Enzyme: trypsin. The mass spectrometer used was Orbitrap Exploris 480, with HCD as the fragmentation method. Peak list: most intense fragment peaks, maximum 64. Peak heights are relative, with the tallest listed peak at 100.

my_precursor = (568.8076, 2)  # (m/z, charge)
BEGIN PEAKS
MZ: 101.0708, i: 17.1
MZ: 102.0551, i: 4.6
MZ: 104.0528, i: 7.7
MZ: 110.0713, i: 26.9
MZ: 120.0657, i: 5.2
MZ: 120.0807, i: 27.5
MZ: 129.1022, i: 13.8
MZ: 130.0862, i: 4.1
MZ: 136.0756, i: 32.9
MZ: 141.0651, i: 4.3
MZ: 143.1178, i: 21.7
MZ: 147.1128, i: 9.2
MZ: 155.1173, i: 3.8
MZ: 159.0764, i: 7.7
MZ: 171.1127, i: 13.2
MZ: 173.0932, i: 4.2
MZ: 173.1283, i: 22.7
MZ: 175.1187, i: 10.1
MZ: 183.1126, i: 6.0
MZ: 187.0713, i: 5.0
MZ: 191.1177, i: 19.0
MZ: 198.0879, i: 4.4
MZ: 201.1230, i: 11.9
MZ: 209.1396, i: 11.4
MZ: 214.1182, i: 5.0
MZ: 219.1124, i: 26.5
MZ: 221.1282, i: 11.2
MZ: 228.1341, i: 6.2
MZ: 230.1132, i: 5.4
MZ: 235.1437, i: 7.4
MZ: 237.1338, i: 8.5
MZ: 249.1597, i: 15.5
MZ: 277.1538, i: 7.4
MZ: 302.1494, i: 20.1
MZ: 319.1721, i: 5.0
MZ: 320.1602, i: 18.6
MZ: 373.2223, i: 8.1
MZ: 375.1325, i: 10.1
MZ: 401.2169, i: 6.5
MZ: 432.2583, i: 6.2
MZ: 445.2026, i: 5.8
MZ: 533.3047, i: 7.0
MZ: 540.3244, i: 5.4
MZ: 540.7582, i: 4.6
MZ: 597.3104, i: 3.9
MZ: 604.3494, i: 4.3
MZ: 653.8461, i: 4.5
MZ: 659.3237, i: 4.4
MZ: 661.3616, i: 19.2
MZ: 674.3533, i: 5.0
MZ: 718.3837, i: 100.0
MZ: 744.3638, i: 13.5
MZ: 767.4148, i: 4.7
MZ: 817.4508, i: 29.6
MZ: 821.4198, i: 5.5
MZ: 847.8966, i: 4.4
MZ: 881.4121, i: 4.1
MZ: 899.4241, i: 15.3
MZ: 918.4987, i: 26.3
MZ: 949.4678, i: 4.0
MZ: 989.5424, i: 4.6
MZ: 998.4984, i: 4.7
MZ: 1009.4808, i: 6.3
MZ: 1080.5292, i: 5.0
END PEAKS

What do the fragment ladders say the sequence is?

The 2+ precursor at m/z 568.8076 corresponds to a neutral mass of 1135.601 Da.

y series (read from the C-terminus; start 19.018, water plus a proton):
y1 175.1187: +156.1009 = R
y3 319.1721: +144.0534 = possibly G + S
y4 432.2583: +113.0862 = L/I
y5 533.3047: +101.0464 = T
y(n) 661.3616: +128.0569 = possibly Q, or A + G
y(n) 718.3837: +57.0221 = G
y(n) 817.4508: +99.0671 = V
y(n) 918.4987: +101.0479 = T
y(n) 989.5424: +71.0437 = A
From the final y ion to the whole peptide (MH+): 147.07 = F

The b series goes from the N-terminus, and its starting value is a proton (1.007):
b2 219.1124: +218.1051 = possibly A + F
b3 320.1602: +101.0478 = T

Together the steps give FATVG<128.0569>TL<144.0534>R, with each open stretch written as its mass. L stands for leucine or isoleucine, which have the same mass.

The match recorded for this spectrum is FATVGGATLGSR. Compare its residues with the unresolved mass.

128.0569 = GA (calculated 128.059)
144.0534 = GS (calculated 144.053)
The peptide's calculated mass is 1135.599 Da.

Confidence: very strong
Fragment ions: 120.0807 Imm-F, 143.1178 internal LG-CO, 171.1127 internal LG, 173.0932 internal AT, 173.1283 internal TV-CO, 175.1187 y1+, 183.1126 internal TV-H2O, 191.1177 a2+, 201.1230 internal TV, 214.1182 internal VGG, 219.1124 b2+, 230.1132 internal GAT, 302.1494 b3-H2O+, 319.1721 y3+, 320.1602 b3+, 401.2169 b4-H2O+, 432.2583 y4+, 533.3047 y5+, 661.3616 y7+, 718.3837 y8+, 817.4508 y9+, 918.4987 y10+, 989.5424 y11+